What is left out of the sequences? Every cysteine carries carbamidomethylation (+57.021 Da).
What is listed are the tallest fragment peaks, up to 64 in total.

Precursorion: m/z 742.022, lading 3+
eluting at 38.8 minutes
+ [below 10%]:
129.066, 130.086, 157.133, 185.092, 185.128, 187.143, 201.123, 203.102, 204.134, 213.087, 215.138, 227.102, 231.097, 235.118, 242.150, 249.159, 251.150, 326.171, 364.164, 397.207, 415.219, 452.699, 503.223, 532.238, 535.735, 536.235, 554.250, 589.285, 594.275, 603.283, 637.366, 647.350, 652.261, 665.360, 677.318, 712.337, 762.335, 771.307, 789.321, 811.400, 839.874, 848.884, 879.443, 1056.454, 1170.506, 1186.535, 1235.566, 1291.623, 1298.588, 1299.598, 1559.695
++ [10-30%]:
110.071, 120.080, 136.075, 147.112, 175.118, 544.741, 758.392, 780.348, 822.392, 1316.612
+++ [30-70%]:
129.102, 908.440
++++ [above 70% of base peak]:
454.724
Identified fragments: 454.724 (y7++), 129.102 (y1-H2O), 908.440 (y7), 136.075 (imm Y), 110.071 (imm H), 780.348 (y12++), 120.080 (imm F), 147.112 (y1), 1316.612 (b11), 204.134 (y2), 326.171 (b3-H2O), 665.360 (b6), 235.118 (internal HP), 130.086 (y1-NH3), 213.087 (b2-H2O), 157.133 (internal LA-CO), 397.207 (b4-H2O), 652.261 (internal PEYFD), 227.102 (internal PE), 415.219 (b4), 762.335 (internal PRQYCG), 185.128 (internal LA), 637.366 (a6), 231.097 (b2), 1559.695 (y12), 187.143 (internal TL-CO), 839.874 (y13-H2O++), 203.102 (a2), 251.150 (internal LH), 848.884 (y13++), 215.138 (internal TL), 364.164 (y3), 647.350 (b6-H2O)
Best hit: ETLALHPEYFDPRQYCGK - 0.99
Elemental formula: C100H146N26O30S
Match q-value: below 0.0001
Protein match: Fructose-1,6-bisphosphate aldolase, class II (fba, A0A2A6ECV4)
Residues the ladder does not order: E1-T2, L3-A4, P7-D11, P12-Y15

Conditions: The sample was prepared from Prevotella intermedia ATCC 25611 = DSM 20706. Recorded for this sample: strain: ATCC 25611; medium: brain-heart infusion and tryptic soy broth with hemin, vitamin K and cysteine; time: 24 h growth. Protease: trypsin. Instrument: Orbitrap Fusion Lumos.